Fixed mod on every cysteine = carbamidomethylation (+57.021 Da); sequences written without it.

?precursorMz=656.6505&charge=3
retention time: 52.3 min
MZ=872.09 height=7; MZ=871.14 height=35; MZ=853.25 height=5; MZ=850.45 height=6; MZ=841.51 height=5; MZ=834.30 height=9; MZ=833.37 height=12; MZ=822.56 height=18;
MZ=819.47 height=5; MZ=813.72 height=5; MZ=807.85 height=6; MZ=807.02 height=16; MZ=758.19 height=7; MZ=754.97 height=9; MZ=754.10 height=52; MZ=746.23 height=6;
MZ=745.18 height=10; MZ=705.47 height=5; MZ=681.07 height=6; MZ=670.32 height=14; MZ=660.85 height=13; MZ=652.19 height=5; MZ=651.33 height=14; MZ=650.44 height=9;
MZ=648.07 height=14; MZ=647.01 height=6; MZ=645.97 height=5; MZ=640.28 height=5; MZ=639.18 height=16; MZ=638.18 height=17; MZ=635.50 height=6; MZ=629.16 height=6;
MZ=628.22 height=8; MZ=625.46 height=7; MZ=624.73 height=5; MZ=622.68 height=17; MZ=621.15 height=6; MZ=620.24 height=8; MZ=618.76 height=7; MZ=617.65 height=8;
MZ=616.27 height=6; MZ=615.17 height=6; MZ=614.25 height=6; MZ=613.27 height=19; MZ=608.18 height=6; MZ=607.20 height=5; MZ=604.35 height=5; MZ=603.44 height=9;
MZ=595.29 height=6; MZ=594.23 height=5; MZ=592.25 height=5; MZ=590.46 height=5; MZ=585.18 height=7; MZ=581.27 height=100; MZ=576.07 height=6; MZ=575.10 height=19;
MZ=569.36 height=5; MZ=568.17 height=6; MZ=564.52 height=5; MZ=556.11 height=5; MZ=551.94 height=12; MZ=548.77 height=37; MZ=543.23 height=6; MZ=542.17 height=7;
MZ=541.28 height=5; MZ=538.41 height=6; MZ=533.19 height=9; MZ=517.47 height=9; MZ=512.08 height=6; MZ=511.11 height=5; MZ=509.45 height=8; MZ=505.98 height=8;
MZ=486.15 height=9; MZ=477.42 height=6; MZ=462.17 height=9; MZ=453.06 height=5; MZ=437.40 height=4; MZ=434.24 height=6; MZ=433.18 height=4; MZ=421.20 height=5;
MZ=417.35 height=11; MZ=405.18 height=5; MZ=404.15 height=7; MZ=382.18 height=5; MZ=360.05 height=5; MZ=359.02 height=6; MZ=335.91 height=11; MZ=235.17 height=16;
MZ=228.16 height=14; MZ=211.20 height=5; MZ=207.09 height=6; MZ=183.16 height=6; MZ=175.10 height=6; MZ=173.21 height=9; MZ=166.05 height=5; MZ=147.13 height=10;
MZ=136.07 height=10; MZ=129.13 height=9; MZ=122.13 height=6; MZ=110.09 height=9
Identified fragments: {"y14+++": 581.27, "y12++": 754.10, "y13+++": 548.77, "y14++": 871.14, "y9++ or y14-H2O+++": 575.10, "y13++": 822.56, "y5": 670.32, "b2": 228.16, "y11++": 660.85, "y6 or b14++": 833.37, "y6++": 417.35, "y5++": 335.91, "y1": 147.13, "imm. Y": 136.07, "y1-H2O": 129.13, "b4": 462.17, "imm. H": 110.09, "y4": 533.19, "y10++": 603.44, "y8++": 517.47, "y3": 404.15}
Best match: LNPHWDGDTVYHETRK [0.99]
Modified residues: none
Share of listed intensity explained: 43%
Backbone bonds with an ion: 11 of 15
Protein's organism: Mus musculus
Residues the ladder does not order: L1-N2, G7-D8, T9-V10, T14-R15

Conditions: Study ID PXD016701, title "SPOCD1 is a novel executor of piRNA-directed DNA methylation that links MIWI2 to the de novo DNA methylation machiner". The sample was obtained from Mus musculus. Sample details: material: foetal testis; time: embryonic day 16.5; genotype: wild type; treatment: benzonase; extract: anti-HA immunoprecipitation. Digestion of the proteins employed trypsin. The fragmentation method was HCD, and the measurements were made on Orbitrap Fusion Lumos. Fragment tolerance: 0.5 m/z.